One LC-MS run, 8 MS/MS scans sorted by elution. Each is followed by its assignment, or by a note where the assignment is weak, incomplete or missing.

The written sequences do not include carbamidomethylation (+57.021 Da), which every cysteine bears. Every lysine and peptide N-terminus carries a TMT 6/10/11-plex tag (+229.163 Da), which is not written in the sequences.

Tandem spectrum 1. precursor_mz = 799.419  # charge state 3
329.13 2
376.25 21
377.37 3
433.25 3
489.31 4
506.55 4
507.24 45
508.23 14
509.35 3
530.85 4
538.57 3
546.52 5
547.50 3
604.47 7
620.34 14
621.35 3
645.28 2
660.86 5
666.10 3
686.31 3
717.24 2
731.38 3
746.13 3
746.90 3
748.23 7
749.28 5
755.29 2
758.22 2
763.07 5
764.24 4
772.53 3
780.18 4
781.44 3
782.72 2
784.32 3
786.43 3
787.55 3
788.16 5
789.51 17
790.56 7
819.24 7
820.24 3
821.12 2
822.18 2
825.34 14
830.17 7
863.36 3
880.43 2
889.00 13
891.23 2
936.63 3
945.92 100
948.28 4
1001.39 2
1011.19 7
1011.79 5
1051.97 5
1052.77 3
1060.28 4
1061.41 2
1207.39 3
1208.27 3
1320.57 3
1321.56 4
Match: PGTMM(ox)PEAFLQEAQIMK
Assignment confidence: 65%
Next best: PGTM(ox)MPEAFLQEAQIMK (35%)
Too few site-determining ions to place the modification firmly.
Fragment annotation (best match): 376.25 (y1+), 507.24 (y2+), 620.34 (y3+), 748.23 (y4+), 819.24 (y5+), 948.28 (y6+), 763.07 (b5+), 1060.28 (b8+), 1207.39 (b9+), 1320.57 (b10+), 789.51 (b12++), 825.34 (b13++), 889.00 (b14++), 945.92 (b15++), 377.37 (y1+ isotope), 508.23 (y2+ isotope), 621.35 (y3+ isotope), 820.24 (y5+ isotope), 1061.41 (b8+ isotope), 1208.27 (b9+ isotope)

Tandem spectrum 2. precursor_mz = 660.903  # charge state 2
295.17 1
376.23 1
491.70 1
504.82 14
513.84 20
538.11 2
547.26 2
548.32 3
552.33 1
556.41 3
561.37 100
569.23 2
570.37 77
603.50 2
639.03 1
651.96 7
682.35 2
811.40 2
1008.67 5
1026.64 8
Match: LIILENTIY
Assignment confidence: 90%
Next best: n/a
Fragment annotation: 682.35 (b4+), 811.40 (b5+), 1026.64 (b7+), 1008.67 (b7-H2O+), 651.96 (prec-H2O++)

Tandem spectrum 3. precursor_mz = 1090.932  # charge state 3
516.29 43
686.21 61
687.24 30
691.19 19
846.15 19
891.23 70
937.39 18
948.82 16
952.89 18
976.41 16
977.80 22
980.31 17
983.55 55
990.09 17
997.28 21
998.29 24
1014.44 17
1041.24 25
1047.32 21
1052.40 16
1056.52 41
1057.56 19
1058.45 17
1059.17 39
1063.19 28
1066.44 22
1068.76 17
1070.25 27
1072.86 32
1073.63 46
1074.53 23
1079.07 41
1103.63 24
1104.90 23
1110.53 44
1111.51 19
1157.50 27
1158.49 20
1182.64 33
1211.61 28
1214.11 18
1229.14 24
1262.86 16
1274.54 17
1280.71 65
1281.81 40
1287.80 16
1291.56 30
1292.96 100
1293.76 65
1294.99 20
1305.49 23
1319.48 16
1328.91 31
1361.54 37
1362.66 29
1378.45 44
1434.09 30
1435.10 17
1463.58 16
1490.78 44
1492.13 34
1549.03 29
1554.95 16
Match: IQIGDQIIAVDGTNLQGFTN(deam)QQAVEVLR
Assignment confidence: 35%
Next best: IQIGDQIIAVDGTNLQGFTNQQAVEVLR at M+1 (15%); IQIGDQIIAVDGTNLQ(deam)GFTNQQAVEVLR (10%); IQIGDQIIAVDGTNLQGFTNQ(deam)QAVEVLR (10%)
Either deamidation, or the instrument picked a heavier isotope.
Fragment annotation (best match): 516.29 (y4+), 686.21 (y6+), 1057.56 (y9+), 1305.49 (y11+), 1362.66 (y12+), 1490.78 (y13+), 1110.53 (b8+), 1280.71 (b10+), 891.23 (b15++), 983.55 (b17++), 1229.14 (b21++), 1292.96 (b22++), 1328.91 (b23++), 1378.45 (b24++), 1492.13 (b26++), 1549.03 (b27++), 687.24 (y6+ isotope), 1111.51 (b8+ isotope), 1281.81 (b10+ isotope)

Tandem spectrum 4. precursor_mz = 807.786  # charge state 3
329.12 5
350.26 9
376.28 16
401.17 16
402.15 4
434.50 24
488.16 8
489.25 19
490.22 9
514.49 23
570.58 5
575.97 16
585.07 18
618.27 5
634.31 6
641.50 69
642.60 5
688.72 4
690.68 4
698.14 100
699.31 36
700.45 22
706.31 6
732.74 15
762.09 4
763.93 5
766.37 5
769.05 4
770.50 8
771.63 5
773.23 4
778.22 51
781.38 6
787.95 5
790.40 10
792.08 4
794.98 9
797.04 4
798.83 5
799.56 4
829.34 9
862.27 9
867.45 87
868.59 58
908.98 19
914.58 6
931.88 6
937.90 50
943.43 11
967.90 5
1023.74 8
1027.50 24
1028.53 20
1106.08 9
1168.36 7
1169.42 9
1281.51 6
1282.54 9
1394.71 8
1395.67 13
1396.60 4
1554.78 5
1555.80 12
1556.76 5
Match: PFSVEDTYLLCPAPILK
Assignment confidence: 99%
Next best: n/a
Fragment annotation: 376.28 (y1+), 489.25 (y2+), 350.26 (y4++), 770.50 (y5+), 867.45 (y6+), 434.50 (y6++), 1027.50 (y7+), 514.49 (y7++), 1168.36 (b8+), 585.07 (b8++), 1281.51 (b9+), 641.50 (b9++), 1394.71 (b10+), 698.14 (b10++), 1554.78 (b11+), 778.22 (b11++), 862.27 (b13++), 1023.74 (b16++), 575.97 (b8-H2O++), 688.72 (b10-H2O++), 771.63 (y5+ isotope), 868.59 (y6+ isotope), 1028.53 (y7+ isotope)

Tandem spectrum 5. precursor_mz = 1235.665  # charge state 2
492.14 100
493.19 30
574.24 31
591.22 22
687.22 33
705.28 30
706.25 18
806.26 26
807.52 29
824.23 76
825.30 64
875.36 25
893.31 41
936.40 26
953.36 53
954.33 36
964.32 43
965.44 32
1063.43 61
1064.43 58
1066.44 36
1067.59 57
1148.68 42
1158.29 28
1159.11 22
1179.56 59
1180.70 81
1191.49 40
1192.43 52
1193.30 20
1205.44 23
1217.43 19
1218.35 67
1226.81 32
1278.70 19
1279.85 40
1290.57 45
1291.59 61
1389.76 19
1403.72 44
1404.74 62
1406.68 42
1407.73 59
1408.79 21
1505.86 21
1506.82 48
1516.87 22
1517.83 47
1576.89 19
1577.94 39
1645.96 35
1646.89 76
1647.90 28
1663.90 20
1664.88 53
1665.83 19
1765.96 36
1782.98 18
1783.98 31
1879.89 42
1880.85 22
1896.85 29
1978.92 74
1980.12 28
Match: FDVNTSAVQ(deam)VLIEHIGNLDR
Assignment confidence: 75%
Next best: FDVN(deam)TSAVQVLIEHIGNLDR (5%)
Too few site-determining ions to place the modification firmly.
Fragment annotation (best match): 574.24 (y5+), 687.22 (y6+), 824.23 (y7+), 953.36 (y8+), 1066.44 (y9+), 1179.56 (y10+), 1278.70 (y11+), 1407.73 (y12+), 1506.82 (y13+), 1577.94 (y14+), 1664.88 (y15+), 1765.96 (y16+), 1879.89 (y17+), 1978.92 (y18+), 492.14 (b2+), 591.22 (b3+), 705.28 (b4+), 806.26 (b5+), 893.31 (b6+), 964.32 (b7+), 1063.43 (b8+), 1192.43 (b9+), 1291.59 (b10+), 1404.74 (b11+), 1517.83 (b12+), 1646.89 (b13+), 1783.98 (b14+), 1896.85 (b15+), 1148.68 (b19++), 1389.76 (y12-H2O+), 875.36 (b6-H2O+), 936.40 (a7+ or y8-NH3+), 1226.81 (prec-H2O++), 493.19 (b2+ isotope), 706.25 (b4+ isotope), 954.33 (y8+ isotope), 965.44 (b7+ isotope), 1193.30 (b9+ isotope), 1408.79 (y12+ isotope), 1647.90 (b13+ isotope), 1665.83 (y15+ isotope), 1880.85 (y17+ isotope)

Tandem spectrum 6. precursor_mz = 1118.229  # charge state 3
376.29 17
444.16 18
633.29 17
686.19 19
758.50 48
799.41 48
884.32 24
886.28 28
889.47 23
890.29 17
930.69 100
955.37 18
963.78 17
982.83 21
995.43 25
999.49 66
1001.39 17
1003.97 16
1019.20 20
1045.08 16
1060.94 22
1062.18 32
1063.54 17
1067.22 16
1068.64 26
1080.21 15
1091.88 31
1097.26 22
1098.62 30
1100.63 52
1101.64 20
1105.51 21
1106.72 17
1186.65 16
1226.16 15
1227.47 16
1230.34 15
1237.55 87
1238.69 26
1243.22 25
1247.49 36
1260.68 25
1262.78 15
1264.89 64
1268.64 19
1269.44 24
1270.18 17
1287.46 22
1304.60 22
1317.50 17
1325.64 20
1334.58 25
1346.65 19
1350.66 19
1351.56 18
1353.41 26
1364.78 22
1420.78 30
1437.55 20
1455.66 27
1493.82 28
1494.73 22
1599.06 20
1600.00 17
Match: VDYILSVMNVPDFDFPPEFYEHAK and a sodium ion in place of a proton (+21.982 Da), position not fixed by the fragments
Assignment confidence: 40%
Next best: n/a
Fragment annotation: 376.29 (y1+), 1346.65 (y9+), 1493.82 (y10+), 1045.08 (y15++), 1260.68 (y19++), 1317.50 (y20++), 1455.66 (y22++), 444.16 (b2+), 1264.89 (b9+), 799.41 (b12++), 930.69 (b14++), 1003.97 (b15++), 1091.88 (b17-H2O++), 1230.34 (b19-H2O++), 1494.73 (y10+ isotope)

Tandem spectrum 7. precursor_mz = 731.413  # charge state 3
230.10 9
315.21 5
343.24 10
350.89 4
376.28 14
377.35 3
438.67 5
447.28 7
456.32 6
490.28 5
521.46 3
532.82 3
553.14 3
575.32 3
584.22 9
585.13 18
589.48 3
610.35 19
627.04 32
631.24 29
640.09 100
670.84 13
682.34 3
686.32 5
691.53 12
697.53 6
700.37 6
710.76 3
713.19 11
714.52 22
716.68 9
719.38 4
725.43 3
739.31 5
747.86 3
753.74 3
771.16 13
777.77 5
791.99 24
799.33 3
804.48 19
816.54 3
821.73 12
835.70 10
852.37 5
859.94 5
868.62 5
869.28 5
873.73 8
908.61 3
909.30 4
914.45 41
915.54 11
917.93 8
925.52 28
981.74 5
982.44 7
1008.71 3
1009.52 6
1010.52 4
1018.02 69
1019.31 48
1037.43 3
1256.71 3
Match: none found

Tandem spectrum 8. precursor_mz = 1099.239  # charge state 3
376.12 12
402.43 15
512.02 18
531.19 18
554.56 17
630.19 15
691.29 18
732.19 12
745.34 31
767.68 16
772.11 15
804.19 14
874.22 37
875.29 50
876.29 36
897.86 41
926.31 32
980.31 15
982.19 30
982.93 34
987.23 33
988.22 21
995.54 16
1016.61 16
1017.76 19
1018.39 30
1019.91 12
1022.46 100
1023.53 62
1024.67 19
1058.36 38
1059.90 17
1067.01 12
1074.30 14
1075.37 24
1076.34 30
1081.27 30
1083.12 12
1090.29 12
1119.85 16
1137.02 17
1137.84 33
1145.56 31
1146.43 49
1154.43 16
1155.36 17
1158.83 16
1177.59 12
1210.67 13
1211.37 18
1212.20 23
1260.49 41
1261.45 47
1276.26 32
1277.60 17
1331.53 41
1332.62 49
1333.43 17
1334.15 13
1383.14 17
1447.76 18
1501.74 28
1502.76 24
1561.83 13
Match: N(deam)PIHLAFPGPLFMEGLADSALEDVENLR
Assignment confidence: 80%
Next best: NPIHLAFPGPLFMEGLADSALEDVENLR at M+1 (10%)
Either deamidation, or the instrument picked a heavier isotope.
Fragment annotation (best match): 531.19 (y4+), 630.19 (y5+), 745.34 (y6+), 874.22 (y7+), 987.23 (y8+), 1058.36 (y9+), 1145.56 (y10+), 1260.49 (y11+), 1331.53 (y12+), 1501.74 (y14+), 1059.90 (y19++), 1137.02 (y21++), 1210.67 (y22++), 1177.59 (b9+), 767.68 (b12++), 897.86 (b14++), 926.31 (b15++), 982.93 (b16++), 1018.39 (b17++), 1076.34 (b18++), 1119.85 (b19++), 1155.36 (b20++), 1211.37 (b21++), 1276.26 (b22++), 1334.15 (b23++), 1383.14 (b24++), 1447.76 (b25++), 1067.01 (b18-H2O++), 995.54 (a7+), 988.22 (y8+ isotope), 1502.76 (y14+ isotope)

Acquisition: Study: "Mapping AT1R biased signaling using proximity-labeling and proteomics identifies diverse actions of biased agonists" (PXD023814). Source species: Homo sapiens. The sample: material: cells (streptavidin-enriched proximity-labeled proteins); genotype: doxycycline-inducible AT1R-APEX overexpression; extract: biotin-streptavidin enrichment; method: TMT multiplexed labeling, Orbitrap. For digestion, trypsin was used. The fragmentation method was CID. MS2 resolution: low (0.5 m/z tolerance).